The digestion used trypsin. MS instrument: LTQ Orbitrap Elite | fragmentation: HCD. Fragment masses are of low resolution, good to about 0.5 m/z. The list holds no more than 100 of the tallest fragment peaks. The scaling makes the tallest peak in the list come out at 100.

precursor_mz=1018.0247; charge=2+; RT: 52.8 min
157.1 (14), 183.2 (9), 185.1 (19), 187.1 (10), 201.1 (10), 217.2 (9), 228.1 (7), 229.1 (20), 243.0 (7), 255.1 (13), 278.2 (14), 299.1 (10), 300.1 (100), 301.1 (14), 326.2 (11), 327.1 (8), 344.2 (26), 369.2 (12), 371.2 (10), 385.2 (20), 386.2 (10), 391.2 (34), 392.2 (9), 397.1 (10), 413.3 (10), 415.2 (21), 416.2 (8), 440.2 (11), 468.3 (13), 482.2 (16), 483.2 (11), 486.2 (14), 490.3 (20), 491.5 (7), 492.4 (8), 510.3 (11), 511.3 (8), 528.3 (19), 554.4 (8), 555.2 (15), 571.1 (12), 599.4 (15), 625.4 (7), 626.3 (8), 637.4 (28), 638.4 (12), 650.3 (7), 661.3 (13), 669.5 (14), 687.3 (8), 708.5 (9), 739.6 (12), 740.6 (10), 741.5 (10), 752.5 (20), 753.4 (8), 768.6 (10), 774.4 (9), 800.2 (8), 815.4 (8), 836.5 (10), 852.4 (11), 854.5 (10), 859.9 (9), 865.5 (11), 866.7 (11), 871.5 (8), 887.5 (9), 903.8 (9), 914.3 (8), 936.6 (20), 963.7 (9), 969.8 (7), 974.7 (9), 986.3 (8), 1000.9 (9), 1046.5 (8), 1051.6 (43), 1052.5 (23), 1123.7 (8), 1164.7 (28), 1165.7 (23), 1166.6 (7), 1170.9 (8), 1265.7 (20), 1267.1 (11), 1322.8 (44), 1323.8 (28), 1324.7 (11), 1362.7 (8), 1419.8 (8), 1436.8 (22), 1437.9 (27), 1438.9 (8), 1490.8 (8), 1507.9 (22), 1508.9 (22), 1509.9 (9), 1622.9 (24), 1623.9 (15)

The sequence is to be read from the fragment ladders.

Precursor at m/z 1018.0247 and 2+, hence neutral mass 2034.035 Da.

Take water plus a proton (19.018) as the start and read the y series from the C-terminus:
y2 278.2: +259.2 = a gap consistent with C + R, or K/Q + M
y3 391.2: +113.0 = L/I
y4 490.3: +99.1 = V
y5 637.4: +147.1 = F
y6 752.5: +115.1 = D
y7 865.5: +113.0 = L/I
y8 936.6: +71.1 = A
y9 1051.6: +115.0 = D
y10 1164.7: +113.1 = L/I
y11 1265.7: +101.0 = T
y12 1322.8: +57.1 = G
y13 1436.8: +114.0 = N
y14 1507.9: +71.1 = A
y15 1622.9: +115.0 = D
Remainder from the last y ion to MH+: 412.1 = a gap, left open

b ladder from the N-terminus, baseline proton = 1.007:
b2 185.1: +184.1 = a gap consistent with A + L/I, or P + S
b3 300.1: +115.0 = D
b4 413.3: +113.2 = L/I
b5 528.3: +115.0 = D
b6 599.4: +71.1 = A
b ion 871.5: +272.1 = a gap, left open

Result: [184.1 Da]DLDANGTLDALDFVL[259.2 Da], incomplete where a mass is shown. Each L may be isoleucine.

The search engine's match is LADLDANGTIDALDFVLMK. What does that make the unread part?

LA weighs 184.121, for the gap of 184.1.
MK weighs 259.135, for the gap of 259.2.
Whole peptide: calculated 2034.034 Da, measured 2034.035.

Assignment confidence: very strong, 99%
Peaks accounted for:
157.1	a2
185.1	b2
278.2	y2
300.1	b3
391.2	y3
392.2	y3 M+1
413.3	b4
490.3	y4
491.5	y4 M+1
510.3	b5-H2O
528.3	b5
599.4	b6
637.4	y5
638.4	y5 M+1
752.5	y6
854.5	b9-NH3
865.5	y7
871.5	b9
936.6	y8
1051.6	y9
1052.5	y9 M+1
1164.7	y10
1165.7	y10 M+1
1265.7	y11
1322.8	y12
1323.8	y12 M+1
1419.8	y13-NH3
1436.8	y13
1490.8	y14-NH3
1507.9	y14
1508.9	y14 M+1
1622.9	y15
1623.9	y15 M+1